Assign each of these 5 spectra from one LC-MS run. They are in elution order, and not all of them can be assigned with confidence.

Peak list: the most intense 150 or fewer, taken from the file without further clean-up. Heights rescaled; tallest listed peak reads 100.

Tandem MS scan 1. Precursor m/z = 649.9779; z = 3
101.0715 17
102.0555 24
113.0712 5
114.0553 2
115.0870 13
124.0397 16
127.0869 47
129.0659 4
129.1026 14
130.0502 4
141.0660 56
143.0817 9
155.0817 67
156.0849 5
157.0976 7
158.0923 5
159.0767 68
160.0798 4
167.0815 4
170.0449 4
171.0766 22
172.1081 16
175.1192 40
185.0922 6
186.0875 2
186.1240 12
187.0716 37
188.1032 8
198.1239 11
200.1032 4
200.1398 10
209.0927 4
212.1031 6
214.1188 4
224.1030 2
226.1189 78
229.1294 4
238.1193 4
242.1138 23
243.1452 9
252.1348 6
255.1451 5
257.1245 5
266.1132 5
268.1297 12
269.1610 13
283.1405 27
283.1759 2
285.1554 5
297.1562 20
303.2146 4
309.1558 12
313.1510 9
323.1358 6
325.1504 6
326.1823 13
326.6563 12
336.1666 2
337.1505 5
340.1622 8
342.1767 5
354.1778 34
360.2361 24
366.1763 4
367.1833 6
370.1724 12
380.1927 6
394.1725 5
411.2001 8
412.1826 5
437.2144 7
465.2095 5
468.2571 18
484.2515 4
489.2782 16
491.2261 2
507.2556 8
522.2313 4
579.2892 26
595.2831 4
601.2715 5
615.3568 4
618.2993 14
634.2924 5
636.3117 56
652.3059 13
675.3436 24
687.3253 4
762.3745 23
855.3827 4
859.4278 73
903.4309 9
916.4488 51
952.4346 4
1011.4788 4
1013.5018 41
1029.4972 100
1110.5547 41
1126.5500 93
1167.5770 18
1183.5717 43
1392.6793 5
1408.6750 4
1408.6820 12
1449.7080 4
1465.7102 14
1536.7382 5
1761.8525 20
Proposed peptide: GEPGAAGPQGPP[Oxidation]GPSGEEGKR, probability 35%; or GEPGAAGPQGP[Oxidation]PGPSGEEGKR, probability 25%; or GEPGAAGP[Oxidation]QGPPGPSGEEGKR, probability 15%
The site of the modification is ambiguous.
Peak assignments under the best match: imm Q 101.0715, imm E 102.0555, internal-AA-28 115.0870, internal-PG-28 127.0869, internal-GA 129.0659, internal-AA 143.0817, internal-PG 155.0817, internal-PG 13C 156.0849, internal-PS-28 157.0976, y1-17 158.0923, a2 159.0767, a2 13C 160.0798, internal-PS-18 167.0815, internal-P[Oxidation]G 171.0766, y3-17^2+ 172.1081, y1 175.1192, internal-PS 185.0922, internal-QG 186.0875, internal-GK 186.1240, b2 187.0716, internal-PQ-28 198.1239, internal-GAA 200.1032, internal-GPS-18 224.1030, internal-PQ 226.1189, internal-GPS 242.1138, internal-GAAG 257.1245, b3-18 266.1132, internal-GPP[Oxidation] 268.1297, internal-GPQ 283.1405, internal-PGAA 297.1562, y2 303.2146, b4-18 323.1358, internal-GPP[Oxidation]G 325.1504, internal-GPQG 340.1622, internal-AGPQ 354.1778, y3 360.2361, internal-PQGP 380.1927, b5-18 394.1725, b5 412.1826, b6-18 465.2095, y4 489.2782, b7-18 522.2313, y6 675.3436, y7 762.3745, y8 859.4278, y9 916.4488, y10-18 1011.4788, y10 1029.4972, y11 1126.5500, y12 1183.5717, y14 1408.6820, y15 1465.7102, y16 1536.7382, y19 1761.8525

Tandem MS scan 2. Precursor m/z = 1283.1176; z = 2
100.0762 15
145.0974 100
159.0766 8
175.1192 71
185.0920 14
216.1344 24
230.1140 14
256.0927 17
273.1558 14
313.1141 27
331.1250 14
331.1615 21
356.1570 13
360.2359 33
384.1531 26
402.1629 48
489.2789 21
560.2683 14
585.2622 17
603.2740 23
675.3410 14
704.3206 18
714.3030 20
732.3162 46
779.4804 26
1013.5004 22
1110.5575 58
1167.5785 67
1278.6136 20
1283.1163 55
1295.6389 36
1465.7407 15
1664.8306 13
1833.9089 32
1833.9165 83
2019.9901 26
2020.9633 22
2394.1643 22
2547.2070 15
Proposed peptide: not identified

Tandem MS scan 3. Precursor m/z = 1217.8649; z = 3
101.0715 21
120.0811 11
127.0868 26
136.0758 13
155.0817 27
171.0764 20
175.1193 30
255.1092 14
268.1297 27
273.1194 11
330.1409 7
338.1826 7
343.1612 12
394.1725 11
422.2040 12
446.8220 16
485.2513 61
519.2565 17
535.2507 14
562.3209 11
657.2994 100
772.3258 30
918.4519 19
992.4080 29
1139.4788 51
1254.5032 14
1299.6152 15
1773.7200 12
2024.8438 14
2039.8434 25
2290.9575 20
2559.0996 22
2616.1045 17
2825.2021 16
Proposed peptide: no reliable match

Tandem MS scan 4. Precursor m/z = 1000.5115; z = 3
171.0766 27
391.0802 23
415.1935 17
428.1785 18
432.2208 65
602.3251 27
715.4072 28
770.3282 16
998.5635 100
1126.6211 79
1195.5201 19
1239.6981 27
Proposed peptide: GPSGEP[Oxidation]GTAGPP[Oxidation]GTP[Oxidation]GPQGLLGAP[Oxidation]GILGLP[Oxidation]GSR, probability 35%
Peak assignments: internal-P[Oxidation]G 171.0766, y4-17 415.1935, b5 428.1785, y4 432.2208, y6 602.3251, y7 715.4072, b9 770.3282, y10 998.5635, y12 1126.6211, b14 1195.5201, y13 1239.6981

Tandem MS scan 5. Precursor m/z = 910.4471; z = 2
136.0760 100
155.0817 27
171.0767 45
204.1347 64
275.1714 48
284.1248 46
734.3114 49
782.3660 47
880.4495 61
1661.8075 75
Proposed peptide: TGP[Oxidation]P[Oxidation]GPSGISGPP[Oxidation]GPP[Oxidation]GAAGK, probability 15%; or TGPP[Oxidation]GP[Oxidation]SGISGPP[Oxidation]GPP[Oxidation]GAAGK, probability 15%
The site of the modification is ambiguous.
Peak assignments under the best match: internal-GP 155.0817, internal-GP[Oxidation] 171.0767, y2 204.1347, y3 275.1714, internal-GP[Oxidation]P[Oxidation] 284.1248, y10 880.4495, y19 1661.8075

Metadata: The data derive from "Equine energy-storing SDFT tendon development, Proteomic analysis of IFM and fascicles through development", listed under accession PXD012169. Origin (species): Equus caballus. Enzyme used for proteolysis: trypsin. Instrument for these spectra: Q Exactive.